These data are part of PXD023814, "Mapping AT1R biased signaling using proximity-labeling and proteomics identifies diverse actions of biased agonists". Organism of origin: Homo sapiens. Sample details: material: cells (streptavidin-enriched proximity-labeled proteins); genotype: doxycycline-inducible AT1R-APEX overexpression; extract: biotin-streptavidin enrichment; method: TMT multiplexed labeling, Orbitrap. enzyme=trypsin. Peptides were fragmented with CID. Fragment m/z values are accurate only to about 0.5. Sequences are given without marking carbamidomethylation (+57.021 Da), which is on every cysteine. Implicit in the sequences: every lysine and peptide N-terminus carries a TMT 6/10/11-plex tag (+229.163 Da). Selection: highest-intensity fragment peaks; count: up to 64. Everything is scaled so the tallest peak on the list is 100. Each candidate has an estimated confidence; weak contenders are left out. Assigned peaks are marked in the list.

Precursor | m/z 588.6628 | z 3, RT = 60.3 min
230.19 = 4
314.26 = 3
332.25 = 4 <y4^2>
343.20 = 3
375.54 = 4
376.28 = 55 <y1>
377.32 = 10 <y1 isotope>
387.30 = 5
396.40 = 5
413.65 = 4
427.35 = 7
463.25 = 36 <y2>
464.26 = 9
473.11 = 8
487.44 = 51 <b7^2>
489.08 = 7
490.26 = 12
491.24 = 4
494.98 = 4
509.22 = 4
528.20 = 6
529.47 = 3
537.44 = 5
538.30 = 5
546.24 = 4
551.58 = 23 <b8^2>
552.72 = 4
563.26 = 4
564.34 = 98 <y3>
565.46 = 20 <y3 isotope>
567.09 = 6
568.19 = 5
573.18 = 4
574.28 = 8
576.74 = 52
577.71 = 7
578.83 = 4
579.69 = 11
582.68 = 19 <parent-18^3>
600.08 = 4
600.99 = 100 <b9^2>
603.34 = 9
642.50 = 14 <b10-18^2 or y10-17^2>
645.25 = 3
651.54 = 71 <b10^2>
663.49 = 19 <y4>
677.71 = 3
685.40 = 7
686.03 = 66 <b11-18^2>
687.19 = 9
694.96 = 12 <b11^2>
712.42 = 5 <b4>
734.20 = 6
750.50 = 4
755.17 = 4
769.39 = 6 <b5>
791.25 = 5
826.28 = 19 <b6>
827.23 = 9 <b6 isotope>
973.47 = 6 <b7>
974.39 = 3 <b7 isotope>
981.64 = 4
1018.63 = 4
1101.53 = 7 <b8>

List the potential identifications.
SFTFGGFQVTSK (99%)

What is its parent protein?
Biotin--protein ligase (HLCS, P50747), residues 249 to 260.

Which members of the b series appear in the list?
b4, b5, b6, b7, b8, b9, b10 and b11.

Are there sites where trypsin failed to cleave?
No missed sites.

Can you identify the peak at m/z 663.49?
m/z 663.49 is assigned as y4, that is, the last 4 residues (VTSK), charge 1+.